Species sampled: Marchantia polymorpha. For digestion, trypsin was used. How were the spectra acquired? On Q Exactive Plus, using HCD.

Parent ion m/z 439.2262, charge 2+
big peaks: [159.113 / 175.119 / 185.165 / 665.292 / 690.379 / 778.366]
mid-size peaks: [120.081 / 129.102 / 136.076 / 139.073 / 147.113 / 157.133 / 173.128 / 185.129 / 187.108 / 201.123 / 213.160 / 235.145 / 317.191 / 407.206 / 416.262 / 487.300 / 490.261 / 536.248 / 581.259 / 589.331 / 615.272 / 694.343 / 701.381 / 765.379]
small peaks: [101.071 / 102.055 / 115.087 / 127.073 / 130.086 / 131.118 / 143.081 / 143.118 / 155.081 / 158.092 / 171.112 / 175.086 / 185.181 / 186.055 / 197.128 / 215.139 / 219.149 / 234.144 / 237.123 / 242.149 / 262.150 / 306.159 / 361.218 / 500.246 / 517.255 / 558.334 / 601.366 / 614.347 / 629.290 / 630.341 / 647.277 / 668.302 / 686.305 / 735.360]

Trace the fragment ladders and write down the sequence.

Since the precursor at m/z 439.2262 has charge 2+, its neutral mass is 876.438 Da.

For the y series, read from the C-terminus and start from water plus a proton (19.018):
y1 175.119: +156.101 = R
y2 306.159: +131.040 = M
y3 407.206: +101.047 = T
y4 536.248: +129.042 = E
y5 665.292: +129.044 = E
Subtracting the last y ion from MH+: 212.15 = a gap, perhaps L/I + V

The steps fix <gap 212.15>EETMR, where a mass stands for residues that they leave open.

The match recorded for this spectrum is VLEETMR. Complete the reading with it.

212.15 = VL (calculated 212.152)
Total: 876.438 Da calculated, 876.438 Da from the precursor.

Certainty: 95%
Assignments: 175.119: y1 | 306.159: y2 | 407.206: y3 | 536.248: y4 | 665.292: y5 | 213.160: b2 | 158.092: y1-NH3 | 647.277: y5-H2O | 185.165: a2 | 102.055: Imm-E